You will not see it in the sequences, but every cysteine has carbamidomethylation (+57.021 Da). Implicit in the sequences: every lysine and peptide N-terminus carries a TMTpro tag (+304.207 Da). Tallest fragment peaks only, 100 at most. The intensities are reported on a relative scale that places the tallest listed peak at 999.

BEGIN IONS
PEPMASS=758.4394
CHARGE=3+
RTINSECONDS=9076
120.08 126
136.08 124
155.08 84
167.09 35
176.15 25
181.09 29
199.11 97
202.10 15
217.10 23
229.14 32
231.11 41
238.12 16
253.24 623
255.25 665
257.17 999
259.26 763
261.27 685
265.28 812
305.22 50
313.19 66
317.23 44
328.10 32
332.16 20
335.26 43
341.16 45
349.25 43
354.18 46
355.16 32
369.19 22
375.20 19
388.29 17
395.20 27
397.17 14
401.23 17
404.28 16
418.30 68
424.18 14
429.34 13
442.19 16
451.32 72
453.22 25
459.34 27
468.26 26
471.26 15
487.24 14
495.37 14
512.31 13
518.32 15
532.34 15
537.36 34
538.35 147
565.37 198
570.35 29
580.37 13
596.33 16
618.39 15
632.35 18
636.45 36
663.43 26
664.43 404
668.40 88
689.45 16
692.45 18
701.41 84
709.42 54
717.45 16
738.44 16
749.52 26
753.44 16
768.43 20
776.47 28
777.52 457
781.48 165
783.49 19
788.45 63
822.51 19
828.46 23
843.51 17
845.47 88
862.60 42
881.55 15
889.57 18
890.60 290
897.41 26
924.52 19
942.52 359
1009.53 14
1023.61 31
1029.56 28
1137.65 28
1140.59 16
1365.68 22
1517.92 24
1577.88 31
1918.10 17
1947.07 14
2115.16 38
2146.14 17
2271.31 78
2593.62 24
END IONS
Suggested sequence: LFVLLPEQSPGSYSK
Match confidence: 99%
Could also be: none
Modifications: only the fixed ones
Theoretical neutral mass: 2272.2964 Da
Matched intensity: 29%
Bond coverage: 12 of 14
Residues the ladder does not order: P6-Q8
Ions assigned:
F immonium	120.08
Y immonium	136.08
tag ion	305.22
int. PEQ	355.16
b1	418.30
int. PEQS	442.19
y1	451.32
y2	538.35
b2	565.37
b3	664.43
y3	701.41
a4	749.52
b4	777.52
y4	788.45
y5	845.47
a5	862.60
b5	890.60
y6	942.52
y7	1029.56
y8-17	1140.59

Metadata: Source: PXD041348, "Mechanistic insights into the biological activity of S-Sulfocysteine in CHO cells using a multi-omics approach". Species: Cricetulus griseus. Enzyme: trypsin. Instrument of acquisition: timsTOF Pro.